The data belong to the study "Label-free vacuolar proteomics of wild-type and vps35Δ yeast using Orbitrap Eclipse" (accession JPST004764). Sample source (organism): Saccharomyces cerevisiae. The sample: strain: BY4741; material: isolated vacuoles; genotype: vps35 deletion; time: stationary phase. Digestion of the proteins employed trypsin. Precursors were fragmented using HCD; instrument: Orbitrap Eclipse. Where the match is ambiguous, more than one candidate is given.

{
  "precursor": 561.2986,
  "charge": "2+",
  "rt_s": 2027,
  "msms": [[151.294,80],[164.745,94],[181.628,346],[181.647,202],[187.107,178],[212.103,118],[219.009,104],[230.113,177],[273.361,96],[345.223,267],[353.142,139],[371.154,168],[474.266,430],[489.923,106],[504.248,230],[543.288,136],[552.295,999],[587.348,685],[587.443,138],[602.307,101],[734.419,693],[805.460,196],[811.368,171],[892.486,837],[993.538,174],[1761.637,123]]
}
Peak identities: 345.22 y3; 474.27 y4; 587.35 y5; 734.42 y6; 805.46 y7; 892.49 y8; 993.54 y9; 230.11 b2; 212.10 b2-H2O; 371.15 b4-NH3; 552.30 precursor-H2O(2+)
Candidate sequences:
  QTSAFIEGLR (confidence 0.99)
Mods: none
Theoretical neutral mass: 1120.5877 Da
Precursor error: -4.5 ppm
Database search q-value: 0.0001
Organism: Saccharomyces cerevisiae